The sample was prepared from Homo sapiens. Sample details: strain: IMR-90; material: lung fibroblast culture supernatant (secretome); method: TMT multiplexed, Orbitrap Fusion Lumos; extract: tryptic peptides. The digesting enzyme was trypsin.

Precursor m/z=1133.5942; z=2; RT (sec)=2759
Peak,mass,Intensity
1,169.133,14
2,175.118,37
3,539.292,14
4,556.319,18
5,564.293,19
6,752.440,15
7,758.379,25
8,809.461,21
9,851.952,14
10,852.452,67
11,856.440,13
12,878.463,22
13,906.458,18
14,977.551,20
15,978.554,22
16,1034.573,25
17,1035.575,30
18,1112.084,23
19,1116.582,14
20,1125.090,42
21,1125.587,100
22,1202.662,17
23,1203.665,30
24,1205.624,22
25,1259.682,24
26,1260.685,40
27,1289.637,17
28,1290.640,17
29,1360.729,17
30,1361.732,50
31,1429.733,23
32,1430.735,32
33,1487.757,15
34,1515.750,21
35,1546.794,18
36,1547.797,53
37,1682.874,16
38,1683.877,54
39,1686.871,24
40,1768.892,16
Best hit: (tmtpro)-SGDRGETGPAGPAGPVGPVGAR, 0.99
Cleavages seen: 11 of 21
Neutral mass: 2265.174 Da
Order not fixed by the main ion series: S1-D3, G5-E6, P9-A10, P12-A13, P15-V16, G17-A21
Matched peaks:
y1+: 175.12
y6+: 556.32
y8+: 752.44
y9+: 809.46
y11+: 977.55
y12+: 1034.57
y14+: 1202.66
y15+: 1259.68
y16+: 1360.73
y18+: 1546.79
y19++: 851.95
b3+: 564.29
b6+: 906.46
b11+: 1289.64
y6-NH3+: 539.29
a6+: 878.46
prec-NH3++: 1125.09
y11+ isotope: 978.55
y12+ isotope: 1035.58
prec-NH3++ isotope: 1125.59
b11+ isotope: 1290.64